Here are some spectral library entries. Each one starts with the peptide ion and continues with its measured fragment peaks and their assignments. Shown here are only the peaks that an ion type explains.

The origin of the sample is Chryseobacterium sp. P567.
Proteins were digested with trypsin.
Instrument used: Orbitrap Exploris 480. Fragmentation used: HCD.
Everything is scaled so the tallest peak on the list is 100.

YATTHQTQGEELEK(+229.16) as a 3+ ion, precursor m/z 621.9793
110.0711=9 = imm H
136.0755=73 = imm Y
159.0766=6 = GE-CO internal
187.0715=9 = GE internal
207.1127=28 = a2
230.1703=16 = whole tag
235.1072=16 = b2
239.1135=4 = TH internal
244.1574=9 = y2-H2O++
259.0933=4 = EE internal
266.1251=6 = HQ internal
298.1035=3 = GEE-H2O internal
309.7046=4 = y3++
316.1152=4 = GEE internal
340.1606=4 = TTH internal
367.1715=3 = THQ internal
376.2759=59 = y1
393.1835=3 = b7-H2O++
457.2088=3 = b8-H2O++
468.2189=3 = TTHQ internal
487.3074=16 = y2-H2O
494.7286=3 = b9++
505.3181=100 = y2
546.2671=5 = a5
574.2626=6 = b5
618.4015=40 = y3
702.3193=9 = b6
729.4307=6 = y4-H2O
747.4433=15 = y4
785.3572=3 = b7-H2O
803.3673=5 = b7
915.5004=4 = y6-H2O
931.4266=8 = b8
933.5077=13 = y6
988.4465=6 = b9
1117.4946=4 = b10
1118.4926=5 = b10 iso1
1246.5331=3 = b11
1247.5355=5 = b11 iso1
P(correct): 99%